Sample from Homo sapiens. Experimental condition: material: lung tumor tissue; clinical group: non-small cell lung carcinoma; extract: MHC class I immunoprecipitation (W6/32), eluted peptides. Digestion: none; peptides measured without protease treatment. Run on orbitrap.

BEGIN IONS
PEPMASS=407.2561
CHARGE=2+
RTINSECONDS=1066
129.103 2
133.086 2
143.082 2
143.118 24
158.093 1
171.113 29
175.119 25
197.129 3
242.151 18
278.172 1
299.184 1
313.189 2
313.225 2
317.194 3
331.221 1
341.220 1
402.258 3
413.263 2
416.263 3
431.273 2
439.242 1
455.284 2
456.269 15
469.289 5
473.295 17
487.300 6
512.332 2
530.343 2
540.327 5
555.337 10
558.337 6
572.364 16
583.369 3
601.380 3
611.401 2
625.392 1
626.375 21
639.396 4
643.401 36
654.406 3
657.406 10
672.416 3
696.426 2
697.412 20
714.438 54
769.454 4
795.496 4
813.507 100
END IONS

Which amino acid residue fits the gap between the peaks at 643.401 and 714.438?
For a gap of 71.037, the match is alanine (A), with residue mass 71.037.

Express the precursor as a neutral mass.
812.498 Da. Working: subtract the proton mass 1.00728 from the m/z, then multiply by 2.

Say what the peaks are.
y1 +R = 175.119, y2 +R = 331.221, y3 +A = 402.258, y4 +A = 473.295, y5 +V = 572.364, y6 +A = 643.401, y7 +A = 714.438, b2 +VA = 171.113, b3 +A = 242.151, b4 +V = 341.220, b7 +AAR = 639.396, y1-NH3 = 158.093, y4-H2O = 455.284, y4-NH3 = 456.269, y5-NH3 = 555.337, y5-NH3++ = 278.172, y6-NH3 = 626.375, y7-NH3 = 697.412, a2 = 143.118, a4 = 313.225, a7 = 611.401, prec = 813.507, int AA = 143.082, int AAR = 299.184, int AAVA = 313.189

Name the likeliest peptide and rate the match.
VAAVAARR
Estimated probability: 99%

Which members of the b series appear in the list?
b2, b3, b4 and b7.

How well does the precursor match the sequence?
The calculated m/z equals 407.2563; accordingly, the error equals -0.5 ppm.

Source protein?
Neutral alpha-glucosidase AB (GANAB, Q14697), residues 4 to 11.